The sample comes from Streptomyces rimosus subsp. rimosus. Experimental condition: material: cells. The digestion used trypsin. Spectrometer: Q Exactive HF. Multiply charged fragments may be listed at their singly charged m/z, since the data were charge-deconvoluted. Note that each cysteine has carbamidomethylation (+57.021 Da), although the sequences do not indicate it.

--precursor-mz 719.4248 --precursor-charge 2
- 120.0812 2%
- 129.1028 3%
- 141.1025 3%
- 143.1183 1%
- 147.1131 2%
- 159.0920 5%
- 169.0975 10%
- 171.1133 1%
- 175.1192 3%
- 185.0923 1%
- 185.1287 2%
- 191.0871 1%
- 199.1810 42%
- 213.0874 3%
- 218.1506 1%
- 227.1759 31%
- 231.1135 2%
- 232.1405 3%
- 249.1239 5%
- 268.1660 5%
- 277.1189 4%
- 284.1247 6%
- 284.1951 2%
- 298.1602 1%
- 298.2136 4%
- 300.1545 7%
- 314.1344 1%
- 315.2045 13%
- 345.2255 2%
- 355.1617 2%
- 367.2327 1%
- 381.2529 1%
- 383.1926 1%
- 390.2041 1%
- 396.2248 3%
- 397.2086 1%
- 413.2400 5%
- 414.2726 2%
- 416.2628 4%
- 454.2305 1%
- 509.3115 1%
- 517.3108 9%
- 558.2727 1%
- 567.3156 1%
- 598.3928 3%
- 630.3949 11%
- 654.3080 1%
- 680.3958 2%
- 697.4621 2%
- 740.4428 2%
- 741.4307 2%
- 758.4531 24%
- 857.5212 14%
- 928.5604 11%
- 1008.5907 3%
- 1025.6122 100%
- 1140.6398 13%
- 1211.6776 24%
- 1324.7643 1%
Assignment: LLADPAVQLTALGR, 0.99
Mods: none
Chemical formula: C64H112N18O19
Theoretical neutral mass: 1436.8351 Da
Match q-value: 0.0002
Taxon: Streptomyces rimosus
Order not shown by the fragments: none
What each peak is: [(141.1025, "internal PA-CO"), (143.1183, "internal AV-CO"), (169.0975, "internal PA"), (171.1133, "internal AV"), (175.1192, "y1"), (185.0923, "internal DP-CO"), (185.1287, "internal LA"), (199.1810, "a2"), (213.0874, "internal DP"), (227.1759, "b2"), (232.1405, "y2"), (268.1660, "internal PAV"), (284.1247, "internal ADP"), (298.2136, "b3"), (300.1545, "internal LAD"), (345.2255, "y3"), (355.1617, "internal ADPA"), (383.1926, "internal DPAV"), (396.2248, "internal PAVQ"), (397.2086, "internal LADP"), (413.2400, "b4"), (416.2628, "y4"), (509.3115, "internal PAVQL"), (517.3108, "y5"), (630.3949, "y6"), (680.3958, "b7"), (740.4428, "y7-H2O"), (741.4307, "y7-NH3"), (758.4531, "y7"), (857.5212, "y8"), (928.5604, "y9"), (1008.5907, "y10-NH3"), (1025.6122, "y10"), (1140.6398, "y11"), (1211.6776, "y12"), (1324.7643, "y13")]